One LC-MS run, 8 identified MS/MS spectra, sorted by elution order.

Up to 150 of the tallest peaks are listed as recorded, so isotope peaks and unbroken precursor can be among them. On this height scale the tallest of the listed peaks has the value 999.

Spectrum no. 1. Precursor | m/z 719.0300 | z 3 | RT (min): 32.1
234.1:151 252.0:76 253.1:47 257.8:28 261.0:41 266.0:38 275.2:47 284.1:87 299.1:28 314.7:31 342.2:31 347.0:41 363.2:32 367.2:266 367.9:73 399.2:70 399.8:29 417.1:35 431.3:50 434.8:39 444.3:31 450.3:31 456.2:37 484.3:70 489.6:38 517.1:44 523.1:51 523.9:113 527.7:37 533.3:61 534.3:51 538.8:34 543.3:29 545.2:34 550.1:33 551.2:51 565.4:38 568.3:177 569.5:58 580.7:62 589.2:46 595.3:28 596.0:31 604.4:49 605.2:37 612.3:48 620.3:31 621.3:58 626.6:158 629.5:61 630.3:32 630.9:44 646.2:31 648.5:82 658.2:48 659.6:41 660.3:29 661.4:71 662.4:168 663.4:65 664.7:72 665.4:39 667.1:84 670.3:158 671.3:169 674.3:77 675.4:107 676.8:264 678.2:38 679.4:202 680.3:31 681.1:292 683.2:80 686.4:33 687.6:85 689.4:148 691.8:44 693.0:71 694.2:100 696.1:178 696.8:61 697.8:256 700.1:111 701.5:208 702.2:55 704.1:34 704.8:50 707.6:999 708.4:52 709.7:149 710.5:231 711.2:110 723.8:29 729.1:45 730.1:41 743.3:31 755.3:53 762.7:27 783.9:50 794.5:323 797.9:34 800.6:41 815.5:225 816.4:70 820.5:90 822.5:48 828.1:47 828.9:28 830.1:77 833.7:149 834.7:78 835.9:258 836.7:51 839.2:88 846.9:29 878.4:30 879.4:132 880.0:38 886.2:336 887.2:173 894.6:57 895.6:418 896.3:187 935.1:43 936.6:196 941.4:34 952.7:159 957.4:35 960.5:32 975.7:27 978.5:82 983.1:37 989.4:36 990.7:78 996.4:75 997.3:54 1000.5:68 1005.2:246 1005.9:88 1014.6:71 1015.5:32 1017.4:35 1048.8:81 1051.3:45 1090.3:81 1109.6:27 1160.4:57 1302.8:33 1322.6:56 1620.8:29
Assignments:
y2: 284.1
y5: 568.3
y6: 696.1
y8: 996.4
y16^2: 952.7
y17^3: 681.1
y18^3: 700.1
b3: 252.0
b4: 367.2
b7: 755.3
b9: 1017.4
b12: 1322.6
b14^2: 794.5
b16^2: 879.4
b17^2: 936.6
b18^2: 1005.2
b18^3: 670.3
y6-NH3: 679.4
y8-H2O: 978.5
b3-H2O: 234.1
y5+i: 569.5
y6-NH3+i: 680.3
y8+i: 997.3
Interpretation: GGHDPYKVYAAYHQAVNHK, probability 99%
Formula: C98H139N29O27 | Measured neutral mass: 2154.068 Da

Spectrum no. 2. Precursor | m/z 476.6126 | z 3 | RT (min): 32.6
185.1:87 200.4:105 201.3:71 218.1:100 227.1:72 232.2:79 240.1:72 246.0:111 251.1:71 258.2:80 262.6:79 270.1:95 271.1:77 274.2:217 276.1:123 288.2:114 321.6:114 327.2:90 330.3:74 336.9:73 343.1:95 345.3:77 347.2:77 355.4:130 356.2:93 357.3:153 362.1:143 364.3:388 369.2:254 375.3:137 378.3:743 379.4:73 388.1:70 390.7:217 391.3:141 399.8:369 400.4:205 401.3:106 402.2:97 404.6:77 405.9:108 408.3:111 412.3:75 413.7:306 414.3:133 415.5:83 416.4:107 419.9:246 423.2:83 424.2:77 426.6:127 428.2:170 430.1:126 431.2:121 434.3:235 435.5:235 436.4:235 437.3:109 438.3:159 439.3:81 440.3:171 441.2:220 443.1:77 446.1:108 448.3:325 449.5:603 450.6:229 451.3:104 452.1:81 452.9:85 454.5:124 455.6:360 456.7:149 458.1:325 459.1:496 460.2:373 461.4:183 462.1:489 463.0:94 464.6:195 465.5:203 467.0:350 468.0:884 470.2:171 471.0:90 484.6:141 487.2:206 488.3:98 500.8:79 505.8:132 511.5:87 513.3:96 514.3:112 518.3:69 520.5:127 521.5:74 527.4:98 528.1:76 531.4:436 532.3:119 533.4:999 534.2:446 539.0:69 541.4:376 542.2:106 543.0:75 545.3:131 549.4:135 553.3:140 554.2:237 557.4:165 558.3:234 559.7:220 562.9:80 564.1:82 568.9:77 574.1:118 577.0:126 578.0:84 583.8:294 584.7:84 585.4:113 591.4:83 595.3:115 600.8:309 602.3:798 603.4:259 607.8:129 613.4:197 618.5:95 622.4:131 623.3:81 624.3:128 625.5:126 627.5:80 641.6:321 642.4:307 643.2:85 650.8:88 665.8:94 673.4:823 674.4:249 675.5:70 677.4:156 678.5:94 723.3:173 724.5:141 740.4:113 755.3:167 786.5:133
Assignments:
y2: 276.1
y3: 347.2
y5: 531.4
y6: 602.3
y7: 673.4
y8: 786.5
y9^2: 458.1
b2: 288.2
b4: 513.3
b6: 755.3
b6^2: 378.3
b7^2: 413.7
b8^2: 449.5
b10^2: 541.4
b11^2: 577.0
b12^2: 641.6
b5-H2O: 624.3
y5+i: 532.3
y6+i: 603.4
y7+i: 674.4
Interpretation: MRKPELAAAIAEK, probability 99%
Formula: C62H110N18O18S | Measured neutral mass: 1426.816 Da

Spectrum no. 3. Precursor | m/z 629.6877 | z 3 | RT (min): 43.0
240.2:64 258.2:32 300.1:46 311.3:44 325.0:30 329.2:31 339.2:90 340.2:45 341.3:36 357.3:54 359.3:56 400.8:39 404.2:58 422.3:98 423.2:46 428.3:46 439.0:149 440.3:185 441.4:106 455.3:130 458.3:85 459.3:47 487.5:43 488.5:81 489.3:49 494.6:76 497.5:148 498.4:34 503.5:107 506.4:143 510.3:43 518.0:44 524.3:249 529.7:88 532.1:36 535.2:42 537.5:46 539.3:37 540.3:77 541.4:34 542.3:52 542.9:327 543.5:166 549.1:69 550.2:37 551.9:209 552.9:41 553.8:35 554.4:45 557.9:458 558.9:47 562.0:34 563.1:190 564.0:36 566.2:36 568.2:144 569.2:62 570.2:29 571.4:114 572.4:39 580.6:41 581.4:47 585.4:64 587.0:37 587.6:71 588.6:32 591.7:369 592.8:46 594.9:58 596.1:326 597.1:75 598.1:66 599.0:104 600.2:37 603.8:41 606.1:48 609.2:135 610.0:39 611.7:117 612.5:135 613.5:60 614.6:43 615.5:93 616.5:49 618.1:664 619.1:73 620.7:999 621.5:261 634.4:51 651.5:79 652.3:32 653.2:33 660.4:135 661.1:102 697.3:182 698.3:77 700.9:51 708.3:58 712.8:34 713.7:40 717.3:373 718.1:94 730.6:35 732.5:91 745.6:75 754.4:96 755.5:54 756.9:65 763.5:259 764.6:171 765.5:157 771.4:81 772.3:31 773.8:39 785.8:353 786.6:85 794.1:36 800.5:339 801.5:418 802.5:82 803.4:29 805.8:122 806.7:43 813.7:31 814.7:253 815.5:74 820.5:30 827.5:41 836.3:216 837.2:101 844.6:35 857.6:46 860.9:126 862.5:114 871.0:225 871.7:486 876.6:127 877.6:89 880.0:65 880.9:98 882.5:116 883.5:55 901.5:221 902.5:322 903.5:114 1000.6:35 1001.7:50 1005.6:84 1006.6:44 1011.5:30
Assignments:
y3: 359.3
y5: 634.4
y6: 763.5
y7: 876.6
y7^2: 439.0
y8: 1005.6
y8^2: 503.5
y10^2: 596.1
y11^2: 660.4
y12^2: 717.3
y13^2: 785.8
y14^2: 836.3
y14^3: 557.9
y15^3: 591.7
b4: 455.3
b5: 568.2
b6: 697.3
b7: 754.4
b8: 882.5
b9: 1011.5
b9^2: 506.4
b10^2: 563.1
b14^2: 814.7
b15^2: 871.0
b5+i: 569.2
b6+i: 698.3
b7+i: 755.5
y7+i: 877.6
b8+i: 883.5
y8+i: 1006.6
Interpretation: DTTHLEGKELEFKVIK, probability 99%
Formula: C85H139N21O27 | Measured neutral mass: 1886.041 Da

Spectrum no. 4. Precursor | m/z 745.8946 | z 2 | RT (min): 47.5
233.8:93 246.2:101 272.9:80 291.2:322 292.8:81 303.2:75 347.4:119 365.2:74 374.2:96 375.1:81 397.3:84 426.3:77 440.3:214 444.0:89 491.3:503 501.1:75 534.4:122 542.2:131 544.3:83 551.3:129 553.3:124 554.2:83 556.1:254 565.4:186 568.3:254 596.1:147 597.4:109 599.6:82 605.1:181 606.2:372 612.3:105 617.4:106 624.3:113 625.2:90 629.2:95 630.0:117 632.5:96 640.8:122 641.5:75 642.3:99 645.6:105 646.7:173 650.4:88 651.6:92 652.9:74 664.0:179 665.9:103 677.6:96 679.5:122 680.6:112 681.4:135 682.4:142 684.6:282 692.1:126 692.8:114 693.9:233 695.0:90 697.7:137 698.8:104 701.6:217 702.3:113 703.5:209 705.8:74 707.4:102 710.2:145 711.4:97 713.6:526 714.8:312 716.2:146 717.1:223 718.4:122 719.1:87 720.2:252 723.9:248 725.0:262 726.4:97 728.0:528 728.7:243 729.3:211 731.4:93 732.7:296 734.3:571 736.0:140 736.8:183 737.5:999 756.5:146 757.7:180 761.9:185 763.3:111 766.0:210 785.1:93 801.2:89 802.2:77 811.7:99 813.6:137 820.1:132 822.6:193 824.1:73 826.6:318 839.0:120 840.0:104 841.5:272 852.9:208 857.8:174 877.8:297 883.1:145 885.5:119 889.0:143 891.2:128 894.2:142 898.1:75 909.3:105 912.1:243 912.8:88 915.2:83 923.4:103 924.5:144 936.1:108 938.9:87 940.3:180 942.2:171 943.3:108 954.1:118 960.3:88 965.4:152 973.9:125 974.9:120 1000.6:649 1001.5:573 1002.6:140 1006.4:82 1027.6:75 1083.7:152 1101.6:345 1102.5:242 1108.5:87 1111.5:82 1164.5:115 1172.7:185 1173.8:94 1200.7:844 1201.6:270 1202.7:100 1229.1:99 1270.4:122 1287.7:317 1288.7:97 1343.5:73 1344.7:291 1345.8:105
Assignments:
y3: 291.2
y5: 491.3
y6: 606.2
y9: 923.4
y11: 1164.5
b4: 440.3
b5: 568.3
b7: 756.5
b8: 885.5
b9: 1000.6
b10: 1101.6
b11: 1200.7
b12: 1287.7
b13: 1344.7
y7-NH3: 718.4
b5-NH3: 551.3
a6: 597.4
b10+i: 1102.5
b11+i: 1201.6
b12+i: 1288.7
b13+i: 1345.8
Interpretation: RGLIQGMEDTVSGK, probability 99%
Formula: C61H107N19O22S | Measured neutral mass: 1489.775 Da

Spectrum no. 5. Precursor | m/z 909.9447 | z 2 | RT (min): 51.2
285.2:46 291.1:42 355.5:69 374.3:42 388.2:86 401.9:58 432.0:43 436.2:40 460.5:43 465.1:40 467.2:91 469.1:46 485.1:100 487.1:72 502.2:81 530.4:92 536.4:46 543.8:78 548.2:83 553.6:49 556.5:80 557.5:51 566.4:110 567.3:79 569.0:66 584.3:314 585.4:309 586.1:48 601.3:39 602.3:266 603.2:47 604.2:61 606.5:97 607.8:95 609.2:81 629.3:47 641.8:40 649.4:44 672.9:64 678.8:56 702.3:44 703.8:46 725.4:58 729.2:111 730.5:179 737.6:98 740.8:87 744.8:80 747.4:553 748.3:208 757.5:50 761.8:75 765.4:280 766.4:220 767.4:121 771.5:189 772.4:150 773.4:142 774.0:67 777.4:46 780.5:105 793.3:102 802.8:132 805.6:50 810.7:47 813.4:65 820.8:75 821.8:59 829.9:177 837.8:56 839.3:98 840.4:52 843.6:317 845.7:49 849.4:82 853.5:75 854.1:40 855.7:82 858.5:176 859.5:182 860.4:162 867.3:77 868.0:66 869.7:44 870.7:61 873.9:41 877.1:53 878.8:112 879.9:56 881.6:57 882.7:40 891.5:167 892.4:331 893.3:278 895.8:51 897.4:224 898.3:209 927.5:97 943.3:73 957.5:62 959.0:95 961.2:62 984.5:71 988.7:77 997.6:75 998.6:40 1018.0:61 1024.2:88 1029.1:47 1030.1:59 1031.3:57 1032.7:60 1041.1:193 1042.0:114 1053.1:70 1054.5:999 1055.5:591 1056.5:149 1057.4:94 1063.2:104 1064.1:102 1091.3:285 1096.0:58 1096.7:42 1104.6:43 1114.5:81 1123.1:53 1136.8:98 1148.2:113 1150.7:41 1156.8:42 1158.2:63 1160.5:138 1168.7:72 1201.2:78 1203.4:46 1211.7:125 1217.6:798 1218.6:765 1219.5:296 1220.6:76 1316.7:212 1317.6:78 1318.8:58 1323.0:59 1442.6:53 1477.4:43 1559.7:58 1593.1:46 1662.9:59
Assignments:
y6: 771.5
y7: 858.5
y8: 957.5
y9: 1054.5
y10: 1217.6
y11: 1316.7
b6: 602.3
b7: 765.4
b11: 1211.7
y15-H2O^2: 843.6
b6-H2O: 584.3
b7-H2O: 747.4
b13-NH3: 1442.6
a4: 374.3
b6+i: 603.2
y9+i: 1055.5
y10+i: 1218.6
y11+i: 1317.6
Interpretation: DTQGTVYPVSYTM[Oxidation]VNK, probability 99%
Formula: C79H123N19O28S | Measured neutral mass: 1817.875 Da

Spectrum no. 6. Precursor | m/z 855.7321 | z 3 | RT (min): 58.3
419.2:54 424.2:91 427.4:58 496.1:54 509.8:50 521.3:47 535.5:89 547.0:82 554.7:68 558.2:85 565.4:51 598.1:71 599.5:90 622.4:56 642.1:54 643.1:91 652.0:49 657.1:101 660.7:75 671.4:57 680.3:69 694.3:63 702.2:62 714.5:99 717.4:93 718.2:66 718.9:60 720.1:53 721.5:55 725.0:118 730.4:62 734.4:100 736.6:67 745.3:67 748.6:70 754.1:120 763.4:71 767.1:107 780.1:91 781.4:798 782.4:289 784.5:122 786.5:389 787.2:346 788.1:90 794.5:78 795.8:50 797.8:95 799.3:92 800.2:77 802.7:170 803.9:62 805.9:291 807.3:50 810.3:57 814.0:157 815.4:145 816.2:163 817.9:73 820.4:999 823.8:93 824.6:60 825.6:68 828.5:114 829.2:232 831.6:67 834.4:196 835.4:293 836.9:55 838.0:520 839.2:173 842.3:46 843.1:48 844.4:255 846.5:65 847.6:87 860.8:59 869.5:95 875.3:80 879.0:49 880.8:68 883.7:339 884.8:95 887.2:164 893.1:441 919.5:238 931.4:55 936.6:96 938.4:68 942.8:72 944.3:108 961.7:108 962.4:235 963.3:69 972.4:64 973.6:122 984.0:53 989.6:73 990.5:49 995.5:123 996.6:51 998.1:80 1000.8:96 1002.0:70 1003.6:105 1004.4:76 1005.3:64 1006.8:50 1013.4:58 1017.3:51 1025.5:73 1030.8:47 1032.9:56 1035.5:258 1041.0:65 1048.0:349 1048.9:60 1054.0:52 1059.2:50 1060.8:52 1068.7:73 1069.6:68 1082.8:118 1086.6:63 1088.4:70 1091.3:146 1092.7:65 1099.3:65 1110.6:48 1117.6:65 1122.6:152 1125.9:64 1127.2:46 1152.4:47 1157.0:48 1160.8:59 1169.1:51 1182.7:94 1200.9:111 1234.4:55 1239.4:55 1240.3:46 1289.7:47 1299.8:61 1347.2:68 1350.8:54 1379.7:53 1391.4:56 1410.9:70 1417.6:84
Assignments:
y6: 781.4
y8: 995.5
y9: 1110.6
y13^2: 734.4
y16^2: 936.6
b6: 694.3
b9: 1099.3
b16^2: 893.1
b20^2: 1122.6
b16-H2O^2: 883.7
y6+i: 782.4
y8+i: 996.6
Interpretation: SKEDSFEM[Oxidation]EGTVVDTLPNTM[Oxidation]FR, probability 90%
Formula: C108H169N27O41S2 | Measured neutral mass: 2564.174 Da

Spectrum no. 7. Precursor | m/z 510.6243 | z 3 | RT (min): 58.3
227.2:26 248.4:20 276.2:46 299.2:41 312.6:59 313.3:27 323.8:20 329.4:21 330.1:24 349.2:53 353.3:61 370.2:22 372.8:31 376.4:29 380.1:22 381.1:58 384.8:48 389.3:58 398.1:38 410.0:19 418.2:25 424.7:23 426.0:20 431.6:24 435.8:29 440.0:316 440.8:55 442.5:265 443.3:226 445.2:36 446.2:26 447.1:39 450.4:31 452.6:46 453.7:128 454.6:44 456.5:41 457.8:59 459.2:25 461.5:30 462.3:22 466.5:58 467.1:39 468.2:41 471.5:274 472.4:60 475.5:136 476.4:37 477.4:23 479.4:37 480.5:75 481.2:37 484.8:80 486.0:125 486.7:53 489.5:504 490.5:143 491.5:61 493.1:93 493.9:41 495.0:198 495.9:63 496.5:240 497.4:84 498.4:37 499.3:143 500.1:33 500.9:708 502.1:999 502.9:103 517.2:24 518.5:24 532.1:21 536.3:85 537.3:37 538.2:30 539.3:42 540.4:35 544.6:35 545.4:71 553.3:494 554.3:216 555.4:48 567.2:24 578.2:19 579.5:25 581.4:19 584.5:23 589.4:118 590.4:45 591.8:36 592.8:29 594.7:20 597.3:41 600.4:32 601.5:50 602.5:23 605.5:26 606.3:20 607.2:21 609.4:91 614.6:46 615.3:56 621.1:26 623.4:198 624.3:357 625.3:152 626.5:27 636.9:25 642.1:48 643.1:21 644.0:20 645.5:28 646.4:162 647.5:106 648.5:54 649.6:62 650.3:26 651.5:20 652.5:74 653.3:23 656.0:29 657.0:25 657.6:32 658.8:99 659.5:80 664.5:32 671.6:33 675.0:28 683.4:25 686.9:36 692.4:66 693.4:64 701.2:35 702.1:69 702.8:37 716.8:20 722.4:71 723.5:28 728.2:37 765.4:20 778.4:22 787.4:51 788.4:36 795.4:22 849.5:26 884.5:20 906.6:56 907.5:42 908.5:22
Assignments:
y3: 349.2
y5: 553.3
y6: 624.3
y7: 787.4
y8: 884.5
y9^2: 471.5
b5: 589.4
b6: 646.4
b8: 906.6
b8^2: 453.7
b9^2: 489.5
y5+i: 554.3
b5+i: 590.4
y6+i: 625.3
b8+i: 907.5
Interpretation: KSLLFGPYAGFTTK, probability 99%
Formula: C74H112N16O19 | Measured neutral mass: 1528.851 Da

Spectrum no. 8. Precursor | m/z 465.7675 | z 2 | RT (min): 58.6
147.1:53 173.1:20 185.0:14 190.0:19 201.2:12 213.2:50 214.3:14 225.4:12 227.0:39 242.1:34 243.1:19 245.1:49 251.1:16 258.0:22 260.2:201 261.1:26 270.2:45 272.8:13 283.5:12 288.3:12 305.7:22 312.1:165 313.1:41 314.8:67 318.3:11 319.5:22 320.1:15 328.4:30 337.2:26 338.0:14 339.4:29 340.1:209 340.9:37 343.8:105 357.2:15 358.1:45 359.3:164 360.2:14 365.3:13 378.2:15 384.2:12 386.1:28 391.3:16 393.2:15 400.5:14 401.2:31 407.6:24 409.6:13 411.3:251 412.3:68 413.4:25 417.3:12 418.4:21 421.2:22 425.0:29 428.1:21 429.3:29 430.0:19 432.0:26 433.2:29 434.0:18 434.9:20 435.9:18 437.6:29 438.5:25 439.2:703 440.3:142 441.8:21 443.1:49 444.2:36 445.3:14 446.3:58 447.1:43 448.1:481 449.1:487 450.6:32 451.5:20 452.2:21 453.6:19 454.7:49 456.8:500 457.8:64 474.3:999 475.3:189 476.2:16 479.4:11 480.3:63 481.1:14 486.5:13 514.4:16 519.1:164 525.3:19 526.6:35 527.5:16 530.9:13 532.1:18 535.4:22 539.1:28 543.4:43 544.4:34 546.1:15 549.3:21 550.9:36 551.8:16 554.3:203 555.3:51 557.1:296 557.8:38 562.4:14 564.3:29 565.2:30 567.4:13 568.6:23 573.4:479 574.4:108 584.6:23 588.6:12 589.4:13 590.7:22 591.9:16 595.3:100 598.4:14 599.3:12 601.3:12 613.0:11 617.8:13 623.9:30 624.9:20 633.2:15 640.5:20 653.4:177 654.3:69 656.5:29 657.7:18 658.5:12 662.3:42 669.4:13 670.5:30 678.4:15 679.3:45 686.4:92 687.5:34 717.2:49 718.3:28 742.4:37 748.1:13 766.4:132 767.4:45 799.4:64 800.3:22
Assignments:
y1: 147.1
y2: 260.2
y3: 359.3
y4: 474.3
y5: 573.4
y6: 686.4
y6^2: 343.8
b2: 245.1
b3: 358.1
b3-H2O: 340.1
b4-H2O: 439.2
b5-H2O: 554.3
b6-H2O: 653.4
b7-H2O: 766.4
parent-H2O^2: 456.8
y3+i: 360.2
b4-H2O+i: 440.3
y4+i: 475.3
y5+i: 574.4
b6-H2O+i: 654.3
y6+i: 687.5
b7-H2O+i: 767.4
Interpretation: EDIVDVLK, probability 99%
Formula: C41H71N9O15 | Measured neutral mass: 929.520 Da

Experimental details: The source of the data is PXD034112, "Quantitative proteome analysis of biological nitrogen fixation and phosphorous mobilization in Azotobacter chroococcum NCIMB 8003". Cells washed in phosphate buffer, sonicated, proteins precipitated with 2D Clean-Up kit, resuspended in urea buffer; label-free LC-MS/MS on Orbitrap Fusion. The sample: organism: Azotobacter chroococcum; strain: NCIMB 8003; material: cells. Enzyme used for proteolysis: trypsin. Mass spectrometer: Orbitrap Fusion. Fragmentation method: CID. The fragment scans are low resolution (about ±0.5 m/z).